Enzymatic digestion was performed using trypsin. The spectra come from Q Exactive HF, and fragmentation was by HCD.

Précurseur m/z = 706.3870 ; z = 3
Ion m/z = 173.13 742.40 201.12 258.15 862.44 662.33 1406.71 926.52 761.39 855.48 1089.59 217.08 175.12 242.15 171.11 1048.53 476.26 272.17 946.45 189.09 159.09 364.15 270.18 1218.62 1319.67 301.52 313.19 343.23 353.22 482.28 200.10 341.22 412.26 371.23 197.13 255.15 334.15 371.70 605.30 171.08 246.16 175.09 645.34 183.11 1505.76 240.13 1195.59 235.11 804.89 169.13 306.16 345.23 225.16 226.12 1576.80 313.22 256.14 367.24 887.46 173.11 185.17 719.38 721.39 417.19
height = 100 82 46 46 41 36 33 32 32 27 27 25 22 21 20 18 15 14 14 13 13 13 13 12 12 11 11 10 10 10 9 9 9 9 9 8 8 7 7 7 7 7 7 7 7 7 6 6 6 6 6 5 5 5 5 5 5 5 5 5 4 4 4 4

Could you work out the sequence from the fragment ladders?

From precursor m/z 706.3870 and charge 3+, the neutral mass comes to 2116.139 Da.

Series: y; read from: C-terminus; start: water plus a proton (19.018):
y1 175.12: +156.10 = R
y2 246.16: +71.04 = A
y3 345.23: +99.07 = V
y4 482.28: +137.05 = H
y6 742.40: +260.12 = a gap that fits L/I + M(+15.99), or P + Y (order open)
y7 855.48: +113.08 = L/I
y8 926.52: +71.04 = A
y9 1089.59: +163.07 = Y
y10 1218.62: +129.03 = E
y11 1319.67: +101.05 = T
y12 1406.71: +87.04 = S
y13 1505.76: +99.05 = V
y14 1576.80: +71.04 = A
Intact peptide (MH+) less the final y ion: 540.35 = a gap, not read here

b fragments, read from the N-terminus, starting with one proton (1.007):
b2 201.12: +200.11 = a gap that fits L/I + S, or T + V (order open)
b3 258.15: +57.03 = G
b4 371.23: +113.08 = L/I

Between the cleavages of b 371.23 and y 1576.80, by the precursor mass: 170.12 = a gap that fits A + V, or G + L/I (order open)

These steps get as far as [200.11 Da]GL[170.12 Da]AVSTEYAL[260.12 Da]HVAR, leaving the gaps open. L stands for leucine or isoleucine, which have the same mass.

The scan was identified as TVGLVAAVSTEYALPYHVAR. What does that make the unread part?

The gap of 200.11 is TV, calculated 200.116.
The gap of 170.12 is VA, calculated 170.106.
The gap of 260.12 is PY, calculated 260.116.
Whole peptide: calculated 2116.132 Da, measured 2116.139.

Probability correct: 0.99
Peaks accounted for:
a2	173.13
y6	742.40
b2	201.12
b3	258.15
y12	1406.71
y8	926.52
y7	855.48
y9	1089.59
y1	175.12
int. VAA	242.15
int. GL	171.11
int. ST	189.09
int. EYA	364.15
int. VGL	270.18
y10	1218.62
y11	1319.67
a4	343.23
b4-18	353.22
y4	482.28
int. GLVA	341.22
b4	371.23
y6^2	371.70
int. ST-18	171.08
y2	246.16
b2-18	183.11
y13	1505.76
b3-18	240.13
int. YA	235.11
y3	345.23
y14	1576.80